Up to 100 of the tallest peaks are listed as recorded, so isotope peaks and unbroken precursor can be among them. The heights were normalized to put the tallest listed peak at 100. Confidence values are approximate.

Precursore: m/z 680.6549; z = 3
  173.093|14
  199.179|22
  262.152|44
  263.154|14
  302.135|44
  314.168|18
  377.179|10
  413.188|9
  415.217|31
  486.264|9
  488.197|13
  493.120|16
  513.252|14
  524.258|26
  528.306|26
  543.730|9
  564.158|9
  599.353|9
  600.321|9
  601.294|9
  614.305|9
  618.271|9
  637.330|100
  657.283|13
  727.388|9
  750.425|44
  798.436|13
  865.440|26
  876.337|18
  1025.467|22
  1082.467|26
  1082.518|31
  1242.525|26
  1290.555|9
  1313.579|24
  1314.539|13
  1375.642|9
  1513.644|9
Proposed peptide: TAEIIAQAC[+57.0215]GC[+57.0215]DIIFDSR
Match confidence: very strong, 99%
Theoretical neutral mass: 2038.9452 Da
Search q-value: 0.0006
Protein: Probable phosphoglycerate mutase GpmB (gpmB, P0A7A3)
Location: 62-79
Taxon: Escherichia coli
Observed mass: 2038.943 Da
Residues whose order the peaks leave open: T1-A2, A6-Q7, C9-G10, I14-F15, S17-R18
Assigned peaks: 173.093 b(2), 262.152 y(2), 263.154 y(2) iso1, 302.135 b(3), 377.179 y(3), 415.217 b(4), 493.120 int(C[+57.0215]GC[+57.0215]D), 528.306 b(5), 637.330 y(5), 657.283 y(11)^2, 727.388 b(7), 750.425 y(6), 798.436 b(8), 865.440 y(7), 1025.467 y(8), 1242.525 y(10), 1290.555 b(12), 1313.579 y(11)

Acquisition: Organism(s): Escherichia coli. Conditions of this sample: extract: phosphopeptide enrichment. The protease used was trypsin. The mass spectrometer was TripleTOF 5600.